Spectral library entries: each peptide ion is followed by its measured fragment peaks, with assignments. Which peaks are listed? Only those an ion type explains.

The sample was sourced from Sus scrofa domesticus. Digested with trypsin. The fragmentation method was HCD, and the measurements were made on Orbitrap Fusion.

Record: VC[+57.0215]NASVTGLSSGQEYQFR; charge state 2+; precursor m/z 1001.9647
<peaks>
[133.043,23] immonium C(cam)
[136.076,8] immonium Y
[158.092,21] y1-NH3
[169.097,6] internal SV-H2O
[175.119,60] y1
[186.087,22] internal NA
[187.108,7] internal SV
[232.111,16] a2
[255.109,37] internal NAS-H2O
[260.106,100] b2
[273.119,7] internal NAS
[275.081,63] internal C[+57.0215]N
[288.155,7] internal SVT
[292.129,14] internal YQ
[305.161,11] y2-NH3
[322.187,18] y2
[346.118,89] internal C[+57.0215]NA
[374.149,41] b3
[402.163,7] internal SGQE
[417.192,9] a4
[421.172,11] internal QEY
[433.149,7] internal C[+57.0215]NAS
[433.217,6] y3-NH3
[445.186,30] b4
[450.247,20] y3
[514.208,29] b5-H2O
[515.193,8] b5-NH3
[532.216,12] b5
[596.287,7] y4-NH3
[613.308,43] y4
[742.350,19] y5
[852.401,6] y6-H2O
[927.431,35] y7
[1014.462,52] y8
[1083.486,9] y9-H2O
[1101.494,94] y9
[1214.578,21] y10
[1271.600,76] y11
[1372.646,80] y12
[1471.718,14] y13
[1558.743,12] y14
</peaks>
Conf.: near certain

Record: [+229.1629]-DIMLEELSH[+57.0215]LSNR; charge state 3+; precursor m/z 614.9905
<peaks>
[102.055,16] immonium E
[104.053,5] immonium M
[110.071,7] immonium H
[175.119,18] y1
[230.170,100] cleaved tag
[272.135,4] y2-NH3
[342.183,17] y5(2+)
[345.197,18] b1
[376.194,22] y3
[385.699,11] y6(2+)
[395.204,9] internal LSH[+57.0215]
[430.286,7] a2
[458.281,30] b2
[471.264,4] y4-H2O
[489.278,31] y4
[589.322,53] b3
[674.411,4] a4
[683.358,22] y5
[702.405,34] b4
[752.380,4] y6-H2O
[753.370,5] y6-NH3
[770.390,28] y6
[803.453,4] a5
[831.448,34] b5
[883.474,11] y7
[932.495,6] a6
[960.490,31] b6
[1012.515,7] y8
[1141.561,6] y9
[1160.603,5] b8
</peaks>
Conf.: very likely

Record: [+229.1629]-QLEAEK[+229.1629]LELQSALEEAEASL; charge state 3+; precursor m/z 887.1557
<peaks>
[102.055,21] immonium E
[201.122,15] y2-H2O
[230.170,100] cleaved tag
[579.350,34] b6(2+)
[600.351,13] b3
[635.892,26] b7(2+)
[700.413,68] b8(2+)
[756.955,55] b9(2+)
[820.982,34] b10(2+)
[821.484,40] b10(2+)+i
[855.492,21] b11-H2O(2+)
[864.497,54] b11(2+)
[891.019,19] b12-H2O(2+)
[900.020,45] b12(2+)
[900.518,62] b12(2+)+i
[956.558,35] b13(2+)
[1021.079,21] b14(2+)
[1021.583,47] b14(2+)+i
[1085.596,15] b15(2+)
[1086.106,23] b15(2+)+i
[1157.692,13] b6
</peaks>
Conf.: near certain

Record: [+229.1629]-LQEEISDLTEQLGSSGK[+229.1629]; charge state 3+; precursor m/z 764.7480
<peaks>
[101.071,6] immonium Q
[102.055,9] immonium E
[173.128,5] internal IS-CO
[197.128,16] internal LT-H2O
[201.123,9] internal IS
[203.102,8] internal TE-CO
[213.087,8] internal TE-H2O
[215.139,6] internal LT
[229.118,6] internal DL
[230.170,100] cleaved tag
[231.097,12] internal TE
[240.097,11] internal QE-H2O
[258.108,12] internal QE
[298.140,5] internal ISD-H2O
[315.260,8] a1
[316.150,5] internal ISD
[343.254,15] b1
[376.275,98] y1
[433.297,61] y2
[471.313,12] b2
[520.329,30] y3
[589.350,5] y4-H2O
[600.356,13] b3
[607.362,37] y4
[664.382,93] y5
[701.407,7] a4
[729.397,78] b4
[777.464,24] y6
[842.480,39] b5
[888.495,7] y7-NH3
[905.523,7] y7
[929.514,18] b6
[1026.528,8] b7-H2O
[1044.539,79] b7
[1157.619,16] b8
[1240.655,6] b9-H2O
[1258.671,8] b9
</peaks>
Conf.: near certain